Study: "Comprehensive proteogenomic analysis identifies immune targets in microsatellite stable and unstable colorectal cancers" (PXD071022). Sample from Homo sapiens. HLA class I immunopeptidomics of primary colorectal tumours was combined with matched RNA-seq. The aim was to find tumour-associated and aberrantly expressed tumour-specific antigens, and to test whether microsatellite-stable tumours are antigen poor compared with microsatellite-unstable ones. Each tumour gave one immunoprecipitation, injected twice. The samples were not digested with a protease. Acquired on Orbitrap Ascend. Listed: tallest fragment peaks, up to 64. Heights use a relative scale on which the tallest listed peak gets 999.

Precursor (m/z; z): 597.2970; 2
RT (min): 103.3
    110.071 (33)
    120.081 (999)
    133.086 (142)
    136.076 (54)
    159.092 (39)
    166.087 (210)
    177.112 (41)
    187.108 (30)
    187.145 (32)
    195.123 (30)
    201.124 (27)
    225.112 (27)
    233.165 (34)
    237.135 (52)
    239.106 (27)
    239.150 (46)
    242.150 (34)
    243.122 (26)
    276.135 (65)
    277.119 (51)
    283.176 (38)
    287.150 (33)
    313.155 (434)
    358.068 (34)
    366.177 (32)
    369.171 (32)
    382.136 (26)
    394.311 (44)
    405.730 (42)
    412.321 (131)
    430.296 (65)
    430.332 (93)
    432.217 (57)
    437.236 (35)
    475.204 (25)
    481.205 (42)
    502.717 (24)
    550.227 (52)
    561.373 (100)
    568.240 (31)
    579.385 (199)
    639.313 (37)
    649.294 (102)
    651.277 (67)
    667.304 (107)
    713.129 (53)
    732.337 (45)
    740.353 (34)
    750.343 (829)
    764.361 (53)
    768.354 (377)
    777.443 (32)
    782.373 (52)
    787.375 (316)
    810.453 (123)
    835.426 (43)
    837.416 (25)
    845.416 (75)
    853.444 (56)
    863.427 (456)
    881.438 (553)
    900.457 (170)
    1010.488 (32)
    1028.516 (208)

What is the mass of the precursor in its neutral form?
The expression (m/z − 1.00728) × 2 evaluates to 1192.579 Da.

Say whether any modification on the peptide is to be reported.
Modifications to report: none.

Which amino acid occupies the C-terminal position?
Phenylalanine (F).

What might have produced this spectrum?
VHEDSVTIFF (almost certain, 99%)

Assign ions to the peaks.
immonium H (110.071), immonium F (120.081), y1+ (166.087), int. SV (187.108), int. VT (201.124), b2+ (237.135), y2+ (313.155), b3+ (366.177), int. HED (382.136), b8-H2O++ (432.217), b4+ (481.205), b5-H2O+ (550.227), b5+ (568.240), a6+ (639.313), b6-H2O+ (649.294), b6+ (667.304), b7-H2O+ (750.343), b7+ (768.354), a8+ (853.444), b8-H2O+ (863.427), b8+ (881.438), b9-H2O+ (1010.488), b9+ (1028.516)

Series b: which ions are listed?
b2, b3, b4, b5, b6, b7, b8 and b9.

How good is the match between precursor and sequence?
The calculated m/z is 597.2955, so the error is +2.5 ppm.

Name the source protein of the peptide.
RNA-binding protein FXR2 (FXR2, P51116), residues 33 to 42.

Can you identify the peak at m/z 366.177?
Identity of m/z 366.177: b3+ - the first 3 residues (VHE), charge 1+.